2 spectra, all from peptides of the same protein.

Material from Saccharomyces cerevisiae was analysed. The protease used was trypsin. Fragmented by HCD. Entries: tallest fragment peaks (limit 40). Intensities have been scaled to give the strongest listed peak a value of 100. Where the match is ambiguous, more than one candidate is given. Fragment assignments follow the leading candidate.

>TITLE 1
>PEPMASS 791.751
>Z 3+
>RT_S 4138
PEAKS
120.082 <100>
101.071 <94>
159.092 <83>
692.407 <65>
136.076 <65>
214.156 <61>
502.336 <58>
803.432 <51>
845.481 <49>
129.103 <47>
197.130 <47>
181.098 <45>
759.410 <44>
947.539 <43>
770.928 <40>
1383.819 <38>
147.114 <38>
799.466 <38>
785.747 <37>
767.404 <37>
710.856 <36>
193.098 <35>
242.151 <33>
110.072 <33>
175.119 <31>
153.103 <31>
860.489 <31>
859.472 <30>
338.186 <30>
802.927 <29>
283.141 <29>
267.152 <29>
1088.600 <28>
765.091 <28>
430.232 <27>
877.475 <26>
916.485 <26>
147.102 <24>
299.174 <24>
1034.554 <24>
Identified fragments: {"a1": 101.07, "imm W": 159.09, "a2": 214.16, "y4": 502.34, "y14^2+ isotope": 803.43, "y7": 845.48, "y14-64^2+": 770.93, "precursor-18^3+": 785.75, "y13^2+": 767.40, "y12^2+": 710.86, "b2": 242.15, "y1": 175.12, "y15^2+": 859.47, "b3-18": 338.19, "y14^2+": 802.93, "y9": 1088.60, "y16^2+": 916.49, "int NLA": 299.17}
Suggested sequence: QLNWNLALNAM[+15.9949]DKDIDLTLR
Certainty: 0.99

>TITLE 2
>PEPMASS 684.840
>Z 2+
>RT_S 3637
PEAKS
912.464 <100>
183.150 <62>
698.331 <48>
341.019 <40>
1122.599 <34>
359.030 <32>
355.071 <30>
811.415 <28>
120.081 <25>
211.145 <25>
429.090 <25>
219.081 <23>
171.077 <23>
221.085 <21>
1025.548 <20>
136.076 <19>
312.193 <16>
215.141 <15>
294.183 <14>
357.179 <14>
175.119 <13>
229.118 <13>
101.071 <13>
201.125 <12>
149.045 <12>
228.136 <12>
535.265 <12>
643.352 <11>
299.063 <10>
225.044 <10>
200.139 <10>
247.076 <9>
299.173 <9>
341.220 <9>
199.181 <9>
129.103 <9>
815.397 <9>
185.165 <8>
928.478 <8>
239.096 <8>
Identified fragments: {"y7": 912.46, "y5": 698.33, "y9": 1122.60, "y6": 811.42, "a2": 219.08, "y8": 1025.55, "imm Y": 136.08, "int PIT": 312.19, "int PIT-18": 294.18, "y1": 175.12, "imm Q": 101.07, "y4": 535.27, "b2": 247.08}
Suggested sequence: DMPITIYQMTR
Certainty: 0.99

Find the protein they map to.
Probable proline--tRNA ligase, mitochondrial (AIM10, P39965).

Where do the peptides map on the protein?
DMPITIYQMTR (133-143), QLNWNLALNAMDKDIDLTLR (279-298).

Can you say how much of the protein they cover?
Together they cover 31 out of 576 residues (5%).